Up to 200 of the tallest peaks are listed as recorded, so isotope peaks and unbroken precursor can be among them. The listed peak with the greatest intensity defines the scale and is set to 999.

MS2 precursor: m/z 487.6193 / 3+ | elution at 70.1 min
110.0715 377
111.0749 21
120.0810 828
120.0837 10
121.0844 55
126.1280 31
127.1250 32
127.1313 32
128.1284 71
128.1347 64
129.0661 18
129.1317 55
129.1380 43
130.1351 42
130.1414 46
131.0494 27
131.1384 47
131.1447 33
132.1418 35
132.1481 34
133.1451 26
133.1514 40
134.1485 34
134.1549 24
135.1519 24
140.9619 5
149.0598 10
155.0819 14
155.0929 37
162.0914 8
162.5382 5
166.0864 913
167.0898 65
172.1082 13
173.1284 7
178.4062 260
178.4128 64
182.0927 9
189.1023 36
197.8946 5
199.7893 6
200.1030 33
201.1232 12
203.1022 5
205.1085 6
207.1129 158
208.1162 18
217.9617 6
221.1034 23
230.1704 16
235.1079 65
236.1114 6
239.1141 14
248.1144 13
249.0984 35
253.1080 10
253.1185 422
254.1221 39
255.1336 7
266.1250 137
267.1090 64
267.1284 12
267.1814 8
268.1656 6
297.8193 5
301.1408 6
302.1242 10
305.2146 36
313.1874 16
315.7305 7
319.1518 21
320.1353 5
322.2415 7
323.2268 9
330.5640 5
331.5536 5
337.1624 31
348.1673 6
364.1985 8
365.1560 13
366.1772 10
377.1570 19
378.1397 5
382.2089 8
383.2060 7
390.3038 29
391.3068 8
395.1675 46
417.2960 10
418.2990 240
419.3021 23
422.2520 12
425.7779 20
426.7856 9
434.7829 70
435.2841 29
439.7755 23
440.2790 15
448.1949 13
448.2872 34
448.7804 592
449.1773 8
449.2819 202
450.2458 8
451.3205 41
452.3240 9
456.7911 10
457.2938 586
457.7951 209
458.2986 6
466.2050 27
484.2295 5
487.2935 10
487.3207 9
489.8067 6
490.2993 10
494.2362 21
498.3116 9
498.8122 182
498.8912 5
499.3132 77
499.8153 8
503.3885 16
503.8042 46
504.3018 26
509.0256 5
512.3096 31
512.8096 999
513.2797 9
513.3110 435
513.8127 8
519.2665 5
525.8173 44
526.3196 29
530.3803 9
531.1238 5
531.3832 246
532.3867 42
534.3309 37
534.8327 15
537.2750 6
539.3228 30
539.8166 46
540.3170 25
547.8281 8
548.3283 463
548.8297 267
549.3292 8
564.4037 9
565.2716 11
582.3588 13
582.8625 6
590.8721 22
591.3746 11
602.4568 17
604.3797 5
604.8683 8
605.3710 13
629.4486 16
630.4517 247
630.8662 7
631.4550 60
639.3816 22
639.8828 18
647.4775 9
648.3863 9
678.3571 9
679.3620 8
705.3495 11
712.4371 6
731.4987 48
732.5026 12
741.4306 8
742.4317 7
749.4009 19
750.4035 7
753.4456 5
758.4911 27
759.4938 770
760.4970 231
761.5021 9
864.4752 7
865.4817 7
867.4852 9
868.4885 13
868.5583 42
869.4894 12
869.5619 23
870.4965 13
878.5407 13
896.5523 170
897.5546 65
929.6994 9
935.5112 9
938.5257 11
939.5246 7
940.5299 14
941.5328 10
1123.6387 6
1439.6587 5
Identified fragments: 166.09 y1, 253.12 y2, 418.30 b1, 531.38 b2, 630.45 b3, 759.49 b4, 896.55 b5, 448.78 b5^2, 512.81 b6^2, 548.33 b7^2, 604.87 b8^2, 648.39 b9^2, 235.11 y2-H2O, 513.28 y9-H2O^2, 878.54 b5-H2O, 439.78 b5-H2O^2, 503.80 b6-H2O^2, 539.32 b7-H2O^2, 539.82 b7-NH3^2, 639.38 b9-H2O^2, 390.30 a1, 503.39 a2, 602.46 a3, 731.50 a4, 868.56 a5, 172.11 QA-CO internal, 173.13 IS-CO internal, 200.10 QA internal, 201.12 IS internal, 239.11 EH-CO internal, 249.10 EH-H2O internal, 266.13 HQ internal, 267.11 EH internal, 313.19 QAI internal, 337.16 HQA internal, 348.17 VEH-H2O internal, 366.18 VEH internal, 377.16 EHQ-H2O internal, 395.17 EHQ internal, 450.25 HQAI internal, 466.21 EHQA internal, 494.24 VEHQ internal, 110.07 imm(H), 120.08 imm(F), 305.21 whole tag, 126.13 reporter, 127.13 reporter, 127.13 reporter, 128.13 reporter, 128.13 reporter, 129.13 reporter, 129.14 reporter, 130.14 reporter, 130.14 reporter, 131.14 reporter, 131.14 reporter, 132.14 reporter, 132.15 reporter, 133.15 reporter, 133.15 reporter, 134.15 reporter, 134.15 reporter, 135.15 reporter, 111.07 imm(H) 13C, 121.08 imm(F) 13C, 167.09 y1 13C, 236.11 y2-H2O 13C, 254.12 y2 13C, 267.13 HQ internal 13C, 391.31 a1 13C, 419.30 b1 13C, 440.28 b5-H2O^2 13C, 449.28 b5^2 13C, 504.30 b6-H2O^2 13C, 513.31 b6^2 13C, 513.81 b6^2 13C2, 532.39 b2 13C, 540.32 b7-NH3^2 13C, 548.83 b7^2 13C, 549.33 b7^2 13C2, 631.46 b3 13C, 639.88 b9-H2O^2 13C, 732.50 a4 13C, 760.50 b4 13C, 761.50 b4 13C2, 869.56 a5 13C, 897.55 b5 13C
Peptide: (tmtpro)-LLVEHQAISF
Match confidence: 0.99
Competing matches: none in contention
Calculated monoisotopic mass: 1459.8360 Da; Error: +0.1 ppm; Share of listed intensity explained: 77%; Taxon: Homo sapiens; Cleavage: one end was not made by the enzyme; Order not shown by the fragments: none

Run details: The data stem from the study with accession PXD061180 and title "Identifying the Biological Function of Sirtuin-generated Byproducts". Species sampled: Homo sapiens. Sample details: strain: HCT116; material: cell lysate; extract: soluble fraction after 48-58 °C heat gradient; multiplexed treatments: water control, O-acetyl-ADP-ribose, ADP-ribose, nicotinamide, NAD, AMP (1 mM each). Digestion of the proteins employed trypsin. Spectra were acquired by HCD fragmentation; the instrument was Orbitrap Fusion Lumos.